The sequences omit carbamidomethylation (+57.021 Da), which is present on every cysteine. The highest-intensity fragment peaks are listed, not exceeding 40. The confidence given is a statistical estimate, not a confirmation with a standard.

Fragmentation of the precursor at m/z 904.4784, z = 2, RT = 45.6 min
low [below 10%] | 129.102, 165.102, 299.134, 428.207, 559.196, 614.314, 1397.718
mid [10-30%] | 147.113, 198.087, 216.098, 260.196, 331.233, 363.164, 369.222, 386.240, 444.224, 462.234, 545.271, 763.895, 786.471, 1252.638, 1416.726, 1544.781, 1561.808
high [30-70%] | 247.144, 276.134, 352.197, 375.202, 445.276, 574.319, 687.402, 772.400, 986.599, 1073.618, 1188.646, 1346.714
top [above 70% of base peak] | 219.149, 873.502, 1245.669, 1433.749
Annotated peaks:
147.113 → y(1) +K
260.196 → y(2) +I
331.233 → y(3) +A
445.276 → y(4) +N
574.319 → y(5) +E
687.402 → y(6) +I
786.471 → y(7) +V
873.502 → y(8) +S
1073.618 → y(10) +SI
1188.646 → y(11) +N[Deamidated]
1245.669 → y(12) +G
1346.714 → y(13) +T
1433.749 → y(14) +S
1561.808 → y(15) +Q
247.144 → b(2) +VF
375.202 → b(3) +Q
462.234 → b(4) +S
129.102 → y(1)-H2O
1416.726 → y(14)-NH3
1544.781 → y(15)-NH3
772.400 → y(15)-H2O++
444.224 → b(4)-H2O
545.271 → b(5)-H2O
219.149 → a(2)
198.087 → internal-QS-H2O
216.098 → internal-QS
276.134 → internal-FQ
363.164 → internal-FQS
Best hit: VFQSTGN[Deamidated]SISVIENAIK, probability 0.99
Modifications: deamidation on N7 | Error: +3.3 ppm | Explained intensity: 84% | Bond coverage: 14 of 16 | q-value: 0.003 | Source protein: Neuropeptide (NEZAVI_LOCUS15768, A0A9P0MZJ6) | Residues the ladder does not order: V1-F2, S8-I9

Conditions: The material is from Nezara viridula. The sample: material: salivary glands; sex and stage: mature female; extract: soluble protein extract, trypsin digest. Digestion enzyme: trypsin. Measurements were performed with Q Exactive Plus as the instrument.